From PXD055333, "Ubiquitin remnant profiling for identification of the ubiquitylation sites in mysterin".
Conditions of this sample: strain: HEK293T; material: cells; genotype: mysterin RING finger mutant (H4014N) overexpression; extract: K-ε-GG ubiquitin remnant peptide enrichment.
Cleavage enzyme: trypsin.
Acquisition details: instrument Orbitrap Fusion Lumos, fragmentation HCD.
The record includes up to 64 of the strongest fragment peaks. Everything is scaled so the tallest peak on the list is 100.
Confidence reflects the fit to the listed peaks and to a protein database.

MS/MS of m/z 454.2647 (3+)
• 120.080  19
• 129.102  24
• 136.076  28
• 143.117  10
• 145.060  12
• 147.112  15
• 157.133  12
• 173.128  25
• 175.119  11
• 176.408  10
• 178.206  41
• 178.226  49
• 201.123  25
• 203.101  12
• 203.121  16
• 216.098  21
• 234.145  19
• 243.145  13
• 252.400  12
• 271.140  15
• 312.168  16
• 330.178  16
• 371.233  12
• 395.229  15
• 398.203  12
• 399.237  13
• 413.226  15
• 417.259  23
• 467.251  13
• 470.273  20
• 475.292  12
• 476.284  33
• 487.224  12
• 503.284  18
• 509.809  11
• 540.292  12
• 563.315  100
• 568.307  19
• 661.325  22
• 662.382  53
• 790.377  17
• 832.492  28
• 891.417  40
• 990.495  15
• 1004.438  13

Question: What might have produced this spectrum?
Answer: LSQSLGLVSK[GG]SK [very strong, 99%]

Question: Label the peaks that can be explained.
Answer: [(147.112, "y1"), (234.145, "y2"), (476.284, "y3"), (563.315, "y4"), (662.382, "y5"), (832.492, "y7"), (201.123, "b2"), (129.102, "y1-H2O"), (398.203, "b4-H2O"), (568.307, "b6-H2O"), (173.128, "a2")]

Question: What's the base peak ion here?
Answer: Ion: y4. m/z: 563.315. Corresponds to the last 4 residues (SKSK), charge 1+.

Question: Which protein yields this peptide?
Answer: 3'-5' RNA helicase YTHDC2 (YTHDC2, Q9H6S0), residues 81 to 92.

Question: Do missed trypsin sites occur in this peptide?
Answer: There are none.

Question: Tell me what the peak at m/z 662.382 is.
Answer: The annotation at m/z 662.382 is y5, which stands for the last 5 residues (VSKSK), charge 1+.